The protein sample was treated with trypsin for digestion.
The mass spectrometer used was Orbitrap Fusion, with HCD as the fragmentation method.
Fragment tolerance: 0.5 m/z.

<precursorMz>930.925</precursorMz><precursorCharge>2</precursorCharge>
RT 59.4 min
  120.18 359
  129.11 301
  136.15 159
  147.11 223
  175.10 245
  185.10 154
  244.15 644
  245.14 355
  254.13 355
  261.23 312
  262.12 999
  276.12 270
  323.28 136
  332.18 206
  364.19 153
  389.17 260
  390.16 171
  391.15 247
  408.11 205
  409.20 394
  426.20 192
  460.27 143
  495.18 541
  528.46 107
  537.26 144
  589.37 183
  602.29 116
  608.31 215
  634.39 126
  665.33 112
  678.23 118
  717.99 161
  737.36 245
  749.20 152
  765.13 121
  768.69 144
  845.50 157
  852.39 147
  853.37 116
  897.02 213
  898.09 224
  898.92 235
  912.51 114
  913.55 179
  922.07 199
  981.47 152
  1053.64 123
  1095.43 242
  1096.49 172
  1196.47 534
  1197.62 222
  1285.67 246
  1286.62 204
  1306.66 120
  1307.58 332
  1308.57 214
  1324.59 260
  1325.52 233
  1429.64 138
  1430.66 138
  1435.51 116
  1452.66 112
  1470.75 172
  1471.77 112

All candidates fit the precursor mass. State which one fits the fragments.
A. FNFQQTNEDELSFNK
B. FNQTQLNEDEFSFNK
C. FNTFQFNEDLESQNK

Choice A, FNFQQTNEDELSFNK. Matched ions (b and y): 16 for A, 7 for B and 6 for C.

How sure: almost certain
Peaks accounted for: y1 = 147.11, y2 = 261.23, y3 = 408.11, y4 = 495.18, y5 = 608.31, y6 = 737.36, y7 = 852.39, y8 = 981.47, y9 = 1095.43, y10 = 1196.47, y11 = 1324.59, y12 = 1452.66, b2 = 262.12, b3 = 409.20, b4 = 537.26, b5 = 665.33, y1-H2O = 129.11, y11-NH3 = 1307.58, y12-H2O++ = 717.99, b12-H2O = 1435.51, b2-H2O or y2-NH3 = 244.15, b3-H2O or y3-NH3 = 391.15, p-H2O++ = 922.07, y9 13C = 1096.49, y10 13C = 1197.62, y11-NH3 13C = 1308.57, y11 13C = 1325.52